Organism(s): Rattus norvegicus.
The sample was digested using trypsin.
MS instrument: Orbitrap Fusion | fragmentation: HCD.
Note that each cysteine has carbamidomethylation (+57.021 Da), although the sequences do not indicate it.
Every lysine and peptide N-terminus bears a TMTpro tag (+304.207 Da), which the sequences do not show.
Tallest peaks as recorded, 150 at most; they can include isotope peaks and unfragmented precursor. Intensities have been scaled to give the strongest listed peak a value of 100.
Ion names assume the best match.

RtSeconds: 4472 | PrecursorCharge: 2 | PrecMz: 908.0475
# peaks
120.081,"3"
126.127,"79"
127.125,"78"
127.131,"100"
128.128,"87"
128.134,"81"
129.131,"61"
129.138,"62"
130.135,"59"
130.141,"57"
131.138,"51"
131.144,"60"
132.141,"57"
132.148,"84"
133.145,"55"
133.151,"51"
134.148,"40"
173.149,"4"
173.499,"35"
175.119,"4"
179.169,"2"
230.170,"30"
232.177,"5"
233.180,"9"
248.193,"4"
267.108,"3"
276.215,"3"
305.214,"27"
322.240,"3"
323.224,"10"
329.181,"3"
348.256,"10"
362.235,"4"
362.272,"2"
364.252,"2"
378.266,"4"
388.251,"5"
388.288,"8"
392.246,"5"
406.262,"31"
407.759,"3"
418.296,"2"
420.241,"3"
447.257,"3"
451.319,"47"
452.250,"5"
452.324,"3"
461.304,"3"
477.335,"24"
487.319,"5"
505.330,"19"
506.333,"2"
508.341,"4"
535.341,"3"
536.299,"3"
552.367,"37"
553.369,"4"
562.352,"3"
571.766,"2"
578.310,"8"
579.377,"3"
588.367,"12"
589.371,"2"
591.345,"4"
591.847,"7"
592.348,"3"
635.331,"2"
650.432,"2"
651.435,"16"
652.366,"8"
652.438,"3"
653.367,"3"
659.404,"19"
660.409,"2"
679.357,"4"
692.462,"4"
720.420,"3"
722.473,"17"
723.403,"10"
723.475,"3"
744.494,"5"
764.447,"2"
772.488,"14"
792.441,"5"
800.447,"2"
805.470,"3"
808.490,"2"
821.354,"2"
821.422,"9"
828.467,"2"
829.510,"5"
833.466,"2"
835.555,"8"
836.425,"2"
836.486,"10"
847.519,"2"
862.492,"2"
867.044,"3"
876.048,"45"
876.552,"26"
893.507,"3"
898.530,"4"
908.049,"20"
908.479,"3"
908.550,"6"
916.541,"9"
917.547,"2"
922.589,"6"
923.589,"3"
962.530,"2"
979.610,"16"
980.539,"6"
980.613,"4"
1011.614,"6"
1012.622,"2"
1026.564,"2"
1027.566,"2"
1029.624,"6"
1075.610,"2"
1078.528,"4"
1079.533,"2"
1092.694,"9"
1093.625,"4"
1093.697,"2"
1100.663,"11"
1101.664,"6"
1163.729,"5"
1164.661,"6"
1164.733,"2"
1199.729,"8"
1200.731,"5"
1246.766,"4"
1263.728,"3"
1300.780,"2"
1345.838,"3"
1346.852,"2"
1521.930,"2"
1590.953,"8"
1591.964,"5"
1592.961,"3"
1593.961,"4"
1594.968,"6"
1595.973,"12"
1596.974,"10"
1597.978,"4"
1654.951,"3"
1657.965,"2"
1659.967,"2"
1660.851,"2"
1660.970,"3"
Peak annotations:
mz,ion
451.319,y1
552.367,y2
651.435,y3
722.473,y4
835.555,y5
922.589,y6
979.610,y7
1092.694,y8
1163.729,y9
406.262,b1
505.330,b2
652.366,b3
723.403,b4
836.486,b5
893.507,b6
980.539,b7
1093.625,b8
1164.661,b9
1263.728,b10
535.341,y2-NH3
1246.766,y10-CH4SO
1345.838,y11-CH4SO
487.319,b2-H2O
588.367,b3-CH4SO
659.404,b4-CH4SO
772.488,b5-CH4SO
829.510,b6-CH4SO
916.541,b7-CH4SO
962.530,b7-H2O
1029.624,b8-CH4SO
1075.610,b8-H2O
1100.663,b9-CH4SO
1199.729,b10-CH4SO
1300.780,b11-CH4SO
378.266,a1
477.335,a2
808.490,a5
876.048,prec-CH4SO^2
908.049,prec^2
329.181,int(ALGS)
305.214,cleaved tag
126.127,reporter ion
127.125,reporter ion
127.131,reporter ion
128.128,reporter ion
128.134,reporter ion
129.131,reporter ion
129.138,reporter ion
130.135,reporter ion
130.141,reporter ion
131.138,reporter ion
131.144,reporter ion
132.141,reporter ion
132.148,reporter ion
133.145,reporter ion
133.151,reporter ion
134.148,reporter ion
452.324,y1 iso1
506.333,b2 iso1
553.369,y2 iso1
589.371,b3-CH4SO iso1
652.438,y3 iso1
653.367,b3 iso1
660.409,b4-CH4SO iso1
723.475,y4 iso1
876.552,prec-CH4SO^2 iso1
908.550,prec^2 iso1
917.547,b7-CH4SO iso1
923.589,y6 iso1
980.613,y7 iso1
1093.697,y8 iso1
1101.664,b9-CH4SO iso1
1164.733,y9 iso1
1200.731,b10-CH4SO iso1
1346.852,y11-CH4SO iso1
Candidate: TVM(ox)ALGSLAVTK (almost certain, 99%)
Elemental formula: C68[13C]14H145N15[15N]4O23S; Error: -1.5 ppm; Bonds covered: 11 of 11; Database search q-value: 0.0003; Neutral mass: 1814.080 Da